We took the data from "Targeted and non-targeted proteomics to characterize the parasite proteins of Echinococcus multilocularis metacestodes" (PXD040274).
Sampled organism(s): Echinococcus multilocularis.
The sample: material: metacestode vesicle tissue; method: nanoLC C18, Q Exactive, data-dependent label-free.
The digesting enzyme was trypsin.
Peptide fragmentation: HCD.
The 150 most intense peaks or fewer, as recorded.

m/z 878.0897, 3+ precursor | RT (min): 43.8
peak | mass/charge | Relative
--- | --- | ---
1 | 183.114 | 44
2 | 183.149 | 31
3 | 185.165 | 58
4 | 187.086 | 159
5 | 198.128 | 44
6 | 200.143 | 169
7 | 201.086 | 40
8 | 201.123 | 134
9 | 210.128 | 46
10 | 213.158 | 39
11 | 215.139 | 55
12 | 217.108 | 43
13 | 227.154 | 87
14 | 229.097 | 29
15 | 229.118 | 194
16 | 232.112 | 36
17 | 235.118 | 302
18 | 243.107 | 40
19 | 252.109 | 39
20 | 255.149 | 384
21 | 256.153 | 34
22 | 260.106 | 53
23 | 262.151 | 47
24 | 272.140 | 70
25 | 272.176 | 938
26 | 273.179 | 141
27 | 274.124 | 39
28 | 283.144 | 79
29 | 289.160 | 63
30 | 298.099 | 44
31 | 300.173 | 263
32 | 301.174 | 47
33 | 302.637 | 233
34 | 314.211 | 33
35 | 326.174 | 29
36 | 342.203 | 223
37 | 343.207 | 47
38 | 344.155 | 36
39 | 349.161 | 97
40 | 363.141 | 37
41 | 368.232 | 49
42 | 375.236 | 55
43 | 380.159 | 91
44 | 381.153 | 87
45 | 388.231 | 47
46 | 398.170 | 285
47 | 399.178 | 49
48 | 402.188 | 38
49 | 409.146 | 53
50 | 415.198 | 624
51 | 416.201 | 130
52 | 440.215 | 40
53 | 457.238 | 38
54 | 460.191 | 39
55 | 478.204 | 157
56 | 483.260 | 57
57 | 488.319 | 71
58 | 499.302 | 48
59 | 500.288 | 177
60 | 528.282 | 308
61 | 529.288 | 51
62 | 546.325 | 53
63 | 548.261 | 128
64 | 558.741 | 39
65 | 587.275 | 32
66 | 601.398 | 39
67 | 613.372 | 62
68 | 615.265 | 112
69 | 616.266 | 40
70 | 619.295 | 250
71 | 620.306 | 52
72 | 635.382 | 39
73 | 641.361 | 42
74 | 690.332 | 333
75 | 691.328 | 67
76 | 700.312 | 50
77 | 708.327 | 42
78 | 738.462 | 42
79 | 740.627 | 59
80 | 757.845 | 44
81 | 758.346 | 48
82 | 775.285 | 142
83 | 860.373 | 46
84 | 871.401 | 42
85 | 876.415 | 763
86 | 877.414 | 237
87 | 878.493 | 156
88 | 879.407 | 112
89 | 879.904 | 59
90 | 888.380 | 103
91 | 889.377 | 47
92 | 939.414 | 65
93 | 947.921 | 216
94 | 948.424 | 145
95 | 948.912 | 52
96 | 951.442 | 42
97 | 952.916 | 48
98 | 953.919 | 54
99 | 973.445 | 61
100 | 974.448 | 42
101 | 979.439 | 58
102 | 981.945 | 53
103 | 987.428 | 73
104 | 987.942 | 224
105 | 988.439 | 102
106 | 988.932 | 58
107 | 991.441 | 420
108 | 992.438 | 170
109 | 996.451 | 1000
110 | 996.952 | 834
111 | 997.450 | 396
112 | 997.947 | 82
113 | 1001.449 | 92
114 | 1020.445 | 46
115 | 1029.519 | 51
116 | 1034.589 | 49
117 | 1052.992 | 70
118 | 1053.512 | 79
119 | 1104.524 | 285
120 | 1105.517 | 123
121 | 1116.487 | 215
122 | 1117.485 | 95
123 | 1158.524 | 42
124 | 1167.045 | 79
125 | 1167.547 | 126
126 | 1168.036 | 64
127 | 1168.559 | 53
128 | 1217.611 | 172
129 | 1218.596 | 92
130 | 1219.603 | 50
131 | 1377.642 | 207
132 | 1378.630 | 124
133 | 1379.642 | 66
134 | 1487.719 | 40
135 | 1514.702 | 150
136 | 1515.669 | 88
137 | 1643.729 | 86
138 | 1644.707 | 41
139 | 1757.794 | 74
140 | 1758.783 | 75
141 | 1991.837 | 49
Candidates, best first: {"WIDLIPHNEHC(+57.02)LLDWAAC(+57.02)VNR": "99%"}
Modified residues: carbamidomethylation on C11 and carbamidomethylation on C18 | Chemical formula: C117H174N34O32S2 | Calculated mass: 2631.2475 Da | Precursor error: -0.1 ppm | Explained intensity: 67% | Bonds covered: 18 of 20 | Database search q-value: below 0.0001 | Organism: Echinococcus multilocularis | Neutral mass: 2631.247 Da | Order taken from the database: W1-I2, N20-R21
Ions assigned:
  996.451 y16^2
  272.176 a2
  996.952 y16^2+i
  876.415 y7
  415.198 b3
  991.441 y8
  997.450 y16^2+2i
  690.332 y6
  528.282 b4
  235.118 PH internal
  1104.524 y9
  300.173 b2
  619.295 y5
  877.414 y7+i
  987.942 y16-NH3^2
  342.203 IDL internal
  947.921 y15^2
  1377.642 y11
  229.118 ID internal
  500.288 a4
  1217.611 y10
  992.438 y8+i
  478.204 PHNE internal
  1514.702 y12
  948.424 y15^2+i
  273.179 a2+i
  201.123 ID-CO internal
  416.201 b3+i
  548.261 y4
  1167.547 y19^2+i
  615.265 PHNEH internal
  988.439 y16-NH3^2+i
  349.161 PHN internal
  381.153 HNE internal
  1643.729 y13
  997.947 y16^2+3i
  1167.045 y19^2
  1758.783 y14+i
  1757.794 y14
  1052.992 y17^2
  272.140 y2-NH3
  939.414 y15-NH3^2
  289.160 y2
  613.372 a5
  973.445 y8-H2O
  988.932 y16-NH3^2+2i
  260.106 C(+57.02)V internal
  529.288 b4+i
  758.346 y12^2+i
  388.231 y3
  301.174 b2+i
  343.207 IDL internal+i
  298.099 HC(+57.02) internal
  757.845 y12^2
  974.448 y8-H2O+i
  641.361 b5
  708.327 b11^2
  1158.524 y19-NH3^2
  616.266 PHNEH internal+i
  252.109 HN internal
  274.124 C(+57.02)L internal
  363.141 HNE-H2O internal
  232.112 C(+57.02)V-CO internal
Likely also present: TGANLVIC(+57.02)QWGFDDEANHLLLSR (3+, m/z 877.10): y2 262.151, b4 344.155, y3 375.236, b5 457.238, y4 488.319, y6 738.462